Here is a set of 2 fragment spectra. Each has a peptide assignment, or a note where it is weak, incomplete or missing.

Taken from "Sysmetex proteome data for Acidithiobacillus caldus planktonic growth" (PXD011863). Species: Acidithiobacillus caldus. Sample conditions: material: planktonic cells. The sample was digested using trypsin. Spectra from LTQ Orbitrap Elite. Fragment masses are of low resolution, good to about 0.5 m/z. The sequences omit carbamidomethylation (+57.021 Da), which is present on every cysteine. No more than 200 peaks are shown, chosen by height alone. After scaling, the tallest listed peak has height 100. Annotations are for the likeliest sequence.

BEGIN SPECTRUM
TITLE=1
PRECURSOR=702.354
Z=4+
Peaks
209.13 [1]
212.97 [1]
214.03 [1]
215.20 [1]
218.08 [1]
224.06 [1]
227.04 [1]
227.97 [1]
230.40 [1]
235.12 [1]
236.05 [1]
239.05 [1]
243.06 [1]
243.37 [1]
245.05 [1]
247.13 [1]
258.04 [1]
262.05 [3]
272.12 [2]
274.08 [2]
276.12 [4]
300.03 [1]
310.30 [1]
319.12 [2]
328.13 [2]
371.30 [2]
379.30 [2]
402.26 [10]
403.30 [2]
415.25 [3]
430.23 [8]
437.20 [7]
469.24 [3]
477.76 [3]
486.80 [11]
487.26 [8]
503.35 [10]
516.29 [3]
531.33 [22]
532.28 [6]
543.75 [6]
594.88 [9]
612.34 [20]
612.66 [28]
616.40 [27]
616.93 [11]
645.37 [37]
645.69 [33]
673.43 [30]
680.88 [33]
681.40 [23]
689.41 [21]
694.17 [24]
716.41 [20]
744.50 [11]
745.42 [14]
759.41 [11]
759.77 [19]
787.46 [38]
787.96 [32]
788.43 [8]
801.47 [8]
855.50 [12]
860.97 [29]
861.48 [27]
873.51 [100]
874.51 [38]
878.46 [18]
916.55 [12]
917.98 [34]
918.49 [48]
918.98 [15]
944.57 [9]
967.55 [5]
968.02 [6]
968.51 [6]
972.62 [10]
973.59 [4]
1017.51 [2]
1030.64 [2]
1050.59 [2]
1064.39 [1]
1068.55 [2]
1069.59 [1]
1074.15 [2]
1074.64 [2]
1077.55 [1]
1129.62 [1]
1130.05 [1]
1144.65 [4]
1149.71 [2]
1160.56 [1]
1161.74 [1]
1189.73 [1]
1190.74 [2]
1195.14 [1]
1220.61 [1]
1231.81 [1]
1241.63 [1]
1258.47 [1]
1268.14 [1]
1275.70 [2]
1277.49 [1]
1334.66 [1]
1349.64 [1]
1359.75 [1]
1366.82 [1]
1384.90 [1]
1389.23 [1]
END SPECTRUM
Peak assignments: 437.20 y7++, 469.24 b13+++, 486.80 y8++, 543.75 y9++, 612.66 b17+++, 645.37 y5, 645.69 b18+++, 759.41 y6, 787.46 b15++, 855.50 y7-H2O, 860.97 b16++, 873.51 y7, 874.51 y7 isotope, 878.46 b8, 917.98 b17++, 967.55 b18++, 972.62 y8, 973.59 y8 isotope
Proposed peptides:
* QLLDHAAEHGYGIPAFNVNNLEQ(deam)VR, 55%
* QLLDHAAEHGYGIPAFNVNN(deam)LEQVR, 35%
Same sequence; the site is what is uncertain.
Observed mass: 2805.387 Da

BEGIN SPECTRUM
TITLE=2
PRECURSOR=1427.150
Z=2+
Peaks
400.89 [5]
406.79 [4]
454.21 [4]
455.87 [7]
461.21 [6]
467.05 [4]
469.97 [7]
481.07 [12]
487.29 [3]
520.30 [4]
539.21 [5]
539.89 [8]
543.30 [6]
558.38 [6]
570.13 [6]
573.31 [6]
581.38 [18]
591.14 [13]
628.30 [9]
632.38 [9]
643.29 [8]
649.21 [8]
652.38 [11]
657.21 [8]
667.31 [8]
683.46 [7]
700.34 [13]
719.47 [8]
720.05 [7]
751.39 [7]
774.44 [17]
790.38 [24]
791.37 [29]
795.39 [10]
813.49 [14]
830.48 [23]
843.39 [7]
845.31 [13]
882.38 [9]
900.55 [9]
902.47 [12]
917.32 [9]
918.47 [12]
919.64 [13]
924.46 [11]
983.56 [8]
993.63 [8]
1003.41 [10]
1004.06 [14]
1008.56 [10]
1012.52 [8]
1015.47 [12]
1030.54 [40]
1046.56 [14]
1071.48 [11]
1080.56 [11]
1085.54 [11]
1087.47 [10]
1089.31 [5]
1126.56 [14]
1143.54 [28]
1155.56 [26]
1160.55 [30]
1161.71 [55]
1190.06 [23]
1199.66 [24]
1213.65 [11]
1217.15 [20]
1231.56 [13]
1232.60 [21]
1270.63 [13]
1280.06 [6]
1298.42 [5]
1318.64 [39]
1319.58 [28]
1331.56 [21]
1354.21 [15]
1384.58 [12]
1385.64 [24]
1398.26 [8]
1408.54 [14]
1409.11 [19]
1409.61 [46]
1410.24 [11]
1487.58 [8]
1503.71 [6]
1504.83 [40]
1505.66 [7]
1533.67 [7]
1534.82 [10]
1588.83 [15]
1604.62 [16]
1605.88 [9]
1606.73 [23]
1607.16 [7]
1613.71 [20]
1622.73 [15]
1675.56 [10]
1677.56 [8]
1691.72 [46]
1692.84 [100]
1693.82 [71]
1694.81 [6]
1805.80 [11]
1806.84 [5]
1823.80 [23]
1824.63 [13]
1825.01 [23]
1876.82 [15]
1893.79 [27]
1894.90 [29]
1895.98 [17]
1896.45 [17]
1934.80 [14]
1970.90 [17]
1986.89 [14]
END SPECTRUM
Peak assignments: 461.21 y4, 543.30 b6, 573.31 y5-NH3, 719.47 y6, 790.38 y7, 813.49 b9-NH3, 830.48 b9, 918.47 y8, 1012.52 b11-NH3, 1046.56 y9, 1143.54 b12-NH3 or y10-NH3, 1155.56 y22++, 1160.55 b12 or y10, 1213.65 y11-H2O, 1231.56 y11, 1318.64 y12, 1319.58 y12 isotope, 1331.56 b14-NH3, 1504.83 y14, 1505.66 y14 isotope, 1534.82 b16, 1604.62 b17-NH3, 1605.88 y15, 1692.84 y16, 1693.82 y16 isotope, 1805.80 y17-H2O, 1823.80 y17, 1824.63 y17 isotope, 1894.90 y18, 1895.98 y18 isotope, 1934.80 b20
Proposed peptides:
* ANAAQSTADQAMSTAN(deam)SANQKAEEANEK at M+1, 40%
* ANAAQSTADQAMSTANSAN(deam)QKAEEANEK at M+1, 30%
* ANAAQSTADQAMSTANSANQ(deam)KAEEANEK at M+1, 5%
* ANAAQSTADQ(deam)AMSTANSANQKAEEANEK at M+1, 5%
Observed mass: 2852.285 Da (M+1 peak)